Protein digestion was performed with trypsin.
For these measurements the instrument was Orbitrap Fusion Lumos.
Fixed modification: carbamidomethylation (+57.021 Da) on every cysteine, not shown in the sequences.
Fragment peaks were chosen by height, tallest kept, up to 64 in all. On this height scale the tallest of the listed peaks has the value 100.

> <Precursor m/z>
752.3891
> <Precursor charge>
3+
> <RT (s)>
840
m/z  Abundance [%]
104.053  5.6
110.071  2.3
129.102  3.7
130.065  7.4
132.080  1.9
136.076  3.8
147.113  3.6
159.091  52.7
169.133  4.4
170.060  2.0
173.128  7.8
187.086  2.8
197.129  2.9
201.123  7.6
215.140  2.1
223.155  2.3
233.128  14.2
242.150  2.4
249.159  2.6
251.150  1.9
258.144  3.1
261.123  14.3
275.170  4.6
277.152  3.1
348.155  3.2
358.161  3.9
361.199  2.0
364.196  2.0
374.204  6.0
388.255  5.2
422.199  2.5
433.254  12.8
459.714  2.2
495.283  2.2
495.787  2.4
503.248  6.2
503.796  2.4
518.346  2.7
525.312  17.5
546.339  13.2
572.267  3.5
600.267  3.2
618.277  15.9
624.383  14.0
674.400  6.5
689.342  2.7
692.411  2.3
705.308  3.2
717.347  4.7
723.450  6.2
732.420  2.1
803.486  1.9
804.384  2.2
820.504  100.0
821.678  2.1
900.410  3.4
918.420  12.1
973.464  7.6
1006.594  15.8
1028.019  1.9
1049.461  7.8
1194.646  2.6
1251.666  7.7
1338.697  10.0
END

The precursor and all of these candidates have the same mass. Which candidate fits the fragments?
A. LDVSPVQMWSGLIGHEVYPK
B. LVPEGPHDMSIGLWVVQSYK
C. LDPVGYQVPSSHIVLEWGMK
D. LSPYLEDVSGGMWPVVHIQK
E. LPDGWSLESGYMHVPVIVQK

Candidate D. Matched ions (b and y): 1 for A, 2 for B, 1 for C, 13 for D and 2 for E.

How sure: 0.99
Fragment assignments: 104.053 [immonium M]; 110.071 [immonium H]; 129.102 [y1-H2O]; 136.076 [immonium Y]; 147.113 [y1]; 159.091 [immonium W]; 169.133 [int. PV-CO]; 173.128 [a2]; 197.129 [int. PV]; 201.123 [b2]; 223.155 [int. HI-CO]; 233.128 [int. PY-CO]; 242.150 [int. IQ]; 249.159 [int. YL-CO]; 251.150 [int. HI]; 258.144 [y2-NH3]; 261.123 [int. PY]; 275.170 [y2]; 277.152 [int. YL]; 348.155 [int. SPY]; 358.161 [int. LED]; 374.204 [int. PYL]; 388.255 [y3]; 433.254 [int. PVVH]; 495.283 [y8-NH3²⁺]; 495.787 [y8-NH3²⁺ iso1]; 503.248 [int. PYLE]; 503.796 [y8²⁺]; 525.312 [y4]; 546.339 [int. PVVHI]; 618.277 [int. PYLED]; 624.383 [y5]; 674.400 [int. PVVHIQ]; 717.347 [int. PYLEDV]; 723.450 [y6]; 820.504 [y7]; 1028.019 [y18²⁺]; 1194.646 [y10]; 1251.666 [y11]; 1338.697 [y12]